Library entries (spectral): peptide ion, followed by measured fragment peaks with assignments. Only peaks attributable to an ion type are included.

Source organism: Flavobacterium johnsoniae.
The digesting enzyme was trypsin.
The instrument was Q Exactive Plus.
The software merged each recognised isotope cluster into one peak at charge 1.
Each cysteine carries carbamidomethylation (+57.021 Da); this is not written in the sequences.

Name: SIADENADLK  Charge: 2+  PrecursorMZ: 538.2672
84.081 4 immonium K-NH3
86.097 23 immonium L/I
87.056 2 immonium N
129.102 5 y1-H2O
147.112 3 y1
159.077 3 int. AD-CO
173.128 100 a2
183.112 3 b2-H2O
185.128 3 int. IA
187.071 3 int. AD
201.123 26 b2
254.150 1 b3-H2O
260.196 7 y2
272.161 2 b3
375.223 3 y3
430.157 2 int. ADEN
446.262 2 y4
560.305 3 y5
671.336 2 y6-H2O
689.345 7 y6
804.374 11 y7
875.410 56 y8
Probability correct: 0.99

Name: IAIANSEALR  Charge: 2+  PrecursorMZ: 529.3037
84.045 3 immonium E-H2O
86.097 100 immonium L/I
87.056 2 immonium N
157.134 29 a2
175.119 5 y1
185.128 48 b2
288.203 2 y2
298.212 7 b3
359.241 3 y3
488.283 5 y4
575.317 11 y5
672.334 1 y6-NH3
689.357 40 y6
743.368 3 y7-NH3
760.394 83 y7
856.452 1 y8-NH3
873.477 42 y8
944.514 23 y9
Probability correct: 0.99

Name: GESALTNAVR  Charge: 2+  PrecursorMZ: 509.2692
72.082 6 immonium V
74.061 2 immonium T
84.045 5 immonium E-H2O
86.097 37 immonium L/I
87.056 3 immonium N
102.055 7 immonium E
157.134 3 int. AL-CO
159.076 53 a2
175.119 16 y1
185.128 2 int. AL
187.071 47 b2
215.138 2 int. LT
216.098 3 int. TN
254.150 3 int. SAL-H2O
256.093 24 b3-H2O
272.160 3 int. SAL
274.103 15 b3
274.187 5 y2
287.134 3 int. TNA
327.129 20 b4-H2O
345.139 5 b4
345.224 6 y3
440.214 2 b5-H2O
442.239 2 y4-NH3
459.267 26 y4
541.263 2 b6-H2O
543.290 2 y5-NH3
560.315 100 y5
655.388 9 y6-H2O
673.399 84 y6
726.423 6 y7-H2O
744.436 33 y7
813.456 11 y8-H2O
814.443 2 y8-NH3
831.467 70 y8
Probability correct: 0.99

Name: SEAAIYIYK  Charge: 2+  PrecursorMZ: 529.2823
84.045 9 immonium E-H2O
84.081 51 immonium K-NH3
86.097 100 immonium L/I
102.055 6 immonium E
129.102 45 y1-H2O
130.086 10 y1-NH3
136.075 29 immonium Y
147.112 31 y1
189.087 69 a2
217.081 58 b2
256.165 10 int. AAI
288.117 16 b3
310.175 28 y2
348.191 11 int. AIY
419.229 18 int. AAIY
423.258 9 y3
586.323 17 y4
699.405 7 y5
770.444 14 y6
841.476 40 y7
Probability correct: 0.99

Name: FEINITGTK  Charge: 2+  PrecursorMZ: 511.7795
74.061 1 immonium T
84.045 4 immonium E-H2O
84.082 4 immonium K-NH3
86.097 26 immonium L/I
102.055 7 immonium E
120.081 100 immonium F
129.103 11 y1-H2O
130.086 3 y1-NH3
147.113 8 y1
197.129 1 int. IT-H2O
200.139 4 int. IN-CO
215.139 2 int. IT
228.134 8 int. IN
248.161 4 y2
249.124 63 a2
277.119 42 b2
305.182 13 y3
339.166 2 int. EIN-H2O
357.180 2 int. EIN
388.220 2 y4-H2O
406.230 23 y4
519.317 10 y5
616.337 7 y6-NH3
633.358 31 y6
728.425 6 y7-H2O
746.443 67 y7
857.471 6 y8-H2O
875.484 16 y8
Probability correct: 0.99

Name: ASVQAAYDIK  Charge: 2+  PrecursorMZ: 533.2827
84.045 7 immonium Q-NH3
84.081 20 immonium K-NH3
86.097 34 immonium L/I
88.040 4 immonium D
101.071 12 immonium Q
129.102 19 y1-H2O
130.086 9 y1-NH3
131.081 18 a2
136.076 21 immonium Y
141.066 6 b2-H2O
143.081 4 int. AA
147.113 32 y1
159.076 28 b2
159.112 21 int. SV-CO
187.108 12 int. SV
200.103 6 int. QA
200.140 3 int. VQ-CO
228.134 24 int. VQ
240.134 31 b3-H2O
242.186 4 y2-H2O
260.197 58 y2
279.098 10 int. YD
315.167 6 int. SVQ
350.134 13 int. AYD
375.224 20 y3
386.201 4 b4
421.173 16 int. AAYD
439.229 3 b5-H2O
457.239 4 b5
463.221 3 int. AYDI
538.286 21 y4
609.326 28 y5
680.360 100 y6
790.407 28 y7-H2O
791.391 47 y7-NH3
808.421 44 y7
907.486 9 y8
Probability correct: 0.99